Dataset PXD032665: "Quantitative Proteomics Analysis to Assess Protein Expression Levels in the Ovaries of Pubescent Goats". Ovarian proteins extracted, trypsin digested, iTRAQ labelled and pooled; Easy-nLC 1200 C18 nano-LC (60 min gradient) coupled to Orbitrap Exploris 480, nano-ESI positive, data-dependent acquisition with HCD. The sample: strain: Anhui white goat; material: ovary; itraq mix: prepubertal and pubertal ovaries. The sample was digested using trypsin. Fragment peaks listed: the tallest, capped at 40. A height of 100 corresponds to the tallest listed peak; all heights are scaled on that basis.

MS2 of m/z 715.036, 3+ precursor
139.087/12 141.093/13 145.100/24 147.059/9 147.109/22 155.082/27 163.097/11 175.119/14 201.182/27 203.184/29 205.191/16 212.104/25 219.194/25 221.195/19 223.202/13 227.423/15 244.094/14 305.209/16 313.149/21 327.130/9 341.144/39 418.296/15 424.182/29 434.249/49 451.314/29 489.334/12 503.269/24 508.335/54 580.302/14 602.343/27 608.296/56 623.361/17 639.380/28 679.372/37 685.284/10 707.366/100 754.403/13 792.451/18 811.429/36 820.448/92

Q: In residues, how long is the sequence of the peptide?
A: 15 residues long.

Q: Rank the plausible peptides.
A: [iTRAQ8plex]-EC[Propionamide]VIPGGETAGDMGK[iTRAQ8plex]
Estimated probability: 0.90

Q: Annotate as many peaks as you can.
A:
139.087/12[unknown] 141.093/13[unknown] 145.100/24[unknown] 147.059/9[unknown] 147.109/22[unknown] 155.082/27[int. PG] 163.097/11[unknown] 175.119/14[unknown] 201.182/27[unknown] 203.184/29[unknown] 205.191/16[unknown] 212.104/25[unknown] 219.194/25[unknown] 221.195/19[unknown] 223.202/13[unknown] 227.423/15[unknown] 244.094/14[unknown] 305.209/16[tag ion] 313.149/21[unknown] 327.130/9[unknown] 341.144/39[int. PGGE] 418.296/15[unknown] 424.182/29[unknown] 434.249/49[b1] 451.314/29[y1] 489.334/12[unknown] 503.269/24[unknown] 508.335/54[y2] 580.302/14[a2] 602.343/27[unknown] 608.296/56[b2] 623.361/17[unknown] 639.380/28[y3] 679.372/37[a3] 685.284/10[unknown] 707.366/100[b3] 754.403/13[y4] 792.451/18[a4] 811.429/36[y5] 820.448/92[b4]

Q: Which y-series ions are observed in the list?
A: y1, y2, y3, y4 and y5.

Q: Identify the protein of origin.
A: DNA mismatch repair protein (A0A8C2NZB0), residues 198 to 212; number of other genes with the same peptide: 4.

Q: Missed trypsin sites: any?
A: There are none.